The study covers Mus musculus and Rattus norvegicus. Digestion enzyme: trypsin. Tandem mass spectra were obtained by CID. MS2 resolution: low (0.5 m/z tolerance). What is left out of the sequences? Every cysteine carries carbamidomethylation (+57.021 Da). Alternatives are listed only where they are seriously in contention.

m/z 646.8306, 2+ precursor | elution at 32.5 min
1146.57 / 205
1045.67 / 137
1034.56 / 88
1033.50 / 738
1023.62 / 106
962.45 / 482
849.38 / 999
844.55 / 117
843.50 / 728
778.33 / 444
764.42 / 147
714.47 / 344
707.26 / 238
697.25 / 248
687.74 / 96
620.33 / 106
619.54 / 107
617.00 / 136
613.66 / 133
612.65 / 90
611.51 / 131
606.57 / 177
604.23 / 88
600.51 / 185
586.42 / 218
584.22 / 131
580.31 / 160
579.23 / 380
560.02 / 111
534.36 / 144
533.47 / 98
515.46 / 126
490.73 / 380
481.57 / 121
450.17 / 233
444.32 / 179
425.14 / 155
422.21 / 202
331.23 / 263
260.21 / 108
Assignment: QMALRCWSLK
Match probability: 0.98
Modifications: only the fixed ones | Molecular formula: C56H93N17O14S2 | Monoisotopic mass: 1291.6529 Da | Precursor mass error: -4.9 ppm | Bonds covered: 5 of 9 | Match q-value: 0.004 | Termini: one end was not made by the enzyme
Peaks accounted for: y4 (533.47) | y6 (849.38) | y7 (962.45) | b3 (331.23) | b4 (444.32) | b5 (600.51) | b9 (1146.57) | y2 or b2 (260.21) | y8 or b8 (1033.50)